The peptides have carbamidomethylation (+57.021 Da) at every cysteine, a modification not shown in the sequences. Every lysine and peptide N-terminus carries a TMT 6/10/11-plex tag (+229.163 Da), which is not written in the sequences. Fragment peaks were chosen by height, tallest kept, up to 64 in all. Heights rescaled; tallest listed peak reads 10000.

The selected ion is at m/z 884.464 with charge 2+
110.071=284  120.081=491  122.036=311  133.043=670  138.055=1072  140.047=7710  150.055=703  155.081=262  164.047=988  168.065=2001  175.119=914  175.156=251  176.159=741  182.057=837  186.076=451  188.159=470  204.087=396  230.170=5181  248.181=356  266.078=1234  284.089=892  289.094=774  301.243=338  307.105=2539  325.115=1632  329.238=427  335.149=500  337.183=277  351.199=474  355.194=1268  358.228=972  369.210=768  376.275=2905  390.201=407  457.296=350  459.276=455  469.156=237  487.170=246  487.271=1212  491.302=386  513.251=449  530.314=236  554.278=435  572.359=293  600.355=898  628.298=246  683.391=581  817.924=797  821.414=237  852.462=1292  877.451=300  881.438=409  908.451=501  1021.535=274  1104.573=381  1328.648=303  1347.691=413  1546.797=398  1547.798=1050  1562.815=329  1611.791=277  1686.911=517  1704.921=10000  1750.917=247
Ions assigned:
376.28 → y1
491.30 → y2
821.41 → y5
908.45 → y6
1021.54 → y7
358.23 → b1
487.27 → b2
600.36 → b3
1104.57 → y8-CH4SO
683.39 → b4-CH4SO
1328.65 → b10-CH4SO
459.28 → a2
572.36 → a3
852.46 → precursor-CH4SO^2+
230.17 → whole tag
Rank 1: QELM(ox)LSNSEDK
Conf.: strong, 90%
Calculated monoisotopic mass: 1766.9126 Da | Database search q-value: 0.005 | Protein's organism: Nematostella vectensis | Observed mass: 1766.913 Da

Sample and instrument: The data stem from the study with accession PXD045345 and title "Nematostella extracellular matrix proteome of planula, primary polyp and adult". Biological source: Nematostella vectensis. Sample details: material: decellularized mesoglea (extracellular matrix). The peptides come from proteins digested with trypsin. Note that the instrument was Q Exactive.